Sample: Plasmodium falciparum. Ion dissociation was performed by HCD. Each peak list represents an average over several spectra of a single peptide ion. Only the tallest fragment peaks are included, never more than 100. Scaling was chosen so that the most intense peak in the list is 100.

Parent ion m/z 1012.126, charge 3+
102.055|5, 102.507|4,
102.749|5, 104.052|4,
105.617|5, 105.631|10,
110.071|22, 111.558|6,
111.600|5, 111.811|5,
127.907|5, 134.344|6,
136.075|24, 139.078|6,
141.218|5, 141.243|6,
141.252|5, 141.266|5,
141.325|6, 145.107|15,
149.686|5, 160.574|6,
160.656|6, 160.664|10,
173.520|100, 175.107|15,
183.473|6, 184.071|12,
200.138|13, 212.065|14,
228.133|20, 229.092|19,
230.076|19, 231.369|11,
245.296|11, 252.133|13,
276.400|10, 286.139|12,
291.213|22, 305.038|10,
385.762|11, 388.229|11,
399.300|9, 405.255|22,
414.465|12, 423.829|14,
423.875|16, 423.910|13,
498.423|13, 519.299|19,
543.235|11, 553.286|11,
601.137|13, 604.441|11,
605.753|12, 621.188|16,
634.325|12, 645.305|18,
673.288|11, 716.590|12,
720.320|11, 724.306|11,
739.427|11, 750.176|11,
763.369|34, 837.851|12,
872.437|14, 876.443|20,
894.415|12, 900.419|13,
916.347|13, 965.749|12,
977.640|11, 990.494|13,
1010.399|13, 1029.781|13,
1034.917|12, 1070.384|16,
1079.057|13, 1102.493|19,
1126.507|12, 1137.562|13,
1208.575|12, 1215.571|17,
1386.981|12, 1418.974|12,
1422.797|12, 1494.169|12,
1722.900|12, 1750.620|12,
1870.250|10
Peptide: (itraq4)-NNGTNLNDDISSLNNS(ph)FNIEDNNK(itraq4)
Confidence: toss-up
Competing matches: (itraq4)-NNGTNLNDDISS(ph)LNNSFNIEDNNK(itraq4) [long shot]; (itraq4)-NNGTNLNDDIS(ph)SLNNSFNIEDNNK(itraq4) [long shot]
The doubt is over which residue is modified.
What each peak is, assuming the first: imm. E (102.055), intact tag (145.107), y1 (291.213), y2-NH3 (388.229), y2 (405.255), y3 (519.299), y4 (634.325), b5 (645.305), y5 (763.369), b7 (872.437), y6 (876.443), y7 (990.494), b9 (1102.493), y8 (1137.562), b10 (1215.571)